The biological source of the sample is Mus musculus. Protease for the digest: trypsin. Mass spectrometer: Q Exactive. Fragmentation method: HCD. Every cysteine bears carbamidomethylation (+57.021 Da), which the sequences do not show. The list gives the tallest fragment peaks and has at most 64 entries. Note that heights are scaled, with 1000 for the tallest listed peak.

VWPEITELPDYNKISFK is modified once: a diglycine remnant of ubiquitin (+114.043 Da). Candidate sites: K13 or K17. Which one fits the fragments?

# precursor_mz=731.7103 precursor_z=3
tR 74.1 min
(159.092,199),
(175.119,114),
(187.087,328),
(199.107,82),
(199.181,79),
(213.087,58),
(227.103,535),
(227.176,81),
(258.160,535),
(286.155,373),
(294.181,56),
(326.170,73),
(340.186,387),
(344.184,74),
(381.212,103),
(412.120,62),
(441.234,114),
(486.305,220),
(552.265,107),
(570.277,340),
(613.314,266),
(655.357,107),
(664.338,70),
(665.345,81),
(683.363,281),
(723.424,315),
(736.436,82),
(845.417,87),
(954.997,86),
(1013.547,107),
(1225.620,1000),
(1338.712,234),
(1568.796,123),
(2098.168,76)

Site: K13. Peptide: VWPEITELPDYNK(+114.04)ISFK. Ion(s) y2 at 294.181 and y3 at 381.212: match for K13, no match for K17.

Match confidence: confident, 99%
Fragment annotation:
ion	m/z
imm. W	159.092
internal PE-CO	199.107
internal PD	213.087
internal PE	227.103
a2	258.160
b2	286.155
y2	294.181
internal LPD	326.170
internal PEI	340.186
internal EIT	344.184
y3	381.212
internal PEIT	441.234
internal PEITE	570.277
y9²⁺	613.314
internal PEITEL	683.363
y5	736.436
internal PDYNK(+114.04)I	845.417
y7	1013.547
y9	1225.620
y10	1338.712
y12	1568.796